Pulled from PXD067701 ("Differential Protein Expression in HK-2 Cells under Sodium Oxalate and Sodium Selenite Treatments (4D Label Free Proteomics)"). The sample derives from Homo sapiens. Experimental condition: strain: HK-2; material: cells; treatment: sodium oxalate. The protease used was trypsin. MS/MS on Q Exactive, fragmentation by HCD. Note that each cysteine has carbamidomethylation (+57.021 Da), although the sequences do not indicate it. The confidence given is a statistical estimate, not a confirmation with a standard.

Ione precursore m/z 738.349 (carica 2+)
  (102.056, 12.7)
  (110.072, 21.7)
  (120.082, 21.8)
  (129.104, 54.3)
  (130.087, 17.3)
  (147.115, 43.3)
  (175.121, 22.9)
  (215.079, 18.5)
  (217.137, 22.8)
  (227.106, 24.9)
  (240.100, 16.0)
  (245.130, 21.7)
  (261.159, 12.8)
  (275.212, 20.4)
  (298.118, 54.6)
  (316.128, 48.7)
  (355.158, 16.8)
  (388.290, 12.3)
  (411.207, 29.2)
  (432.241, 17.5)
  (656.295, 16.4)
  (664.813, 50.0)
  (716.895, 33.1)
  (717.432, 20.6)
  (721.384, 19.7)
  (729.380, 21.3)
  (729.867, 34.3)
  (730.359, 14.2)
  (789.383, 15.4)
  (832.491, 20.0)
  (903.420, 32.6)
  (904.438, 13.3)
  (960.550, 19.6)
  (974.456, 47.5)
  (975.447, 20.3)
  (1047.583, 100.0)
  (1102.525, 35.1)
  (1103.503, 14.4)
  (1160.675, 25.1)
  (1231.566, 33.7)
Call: FPEQANNNEWAR
Probability: 0.99
Formula: C64H90N20O21; Theoretical neutral mass: 1474.6589 Da; Explained intensity: 31%; Cleavages seen: 7 of 11; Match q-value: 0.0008; Organism: Homo sapiens; Cleavage: one end was not made by the enzyme; Residues whose order the peaks leave open: N6-E9, W10-A11
Annotated peaks: y(11)^2 664.813 | y(8) 974.456 | y(9) 1102.525 | y(10) 1231.566 | y(7) 903.420 | y(1) 175.121 | a(2) 217.137 | imm(F) 120.082 | b(2) 245.130 | y(3) 432.241 | y(11)-17^2 656.295 | imm(E) 102.056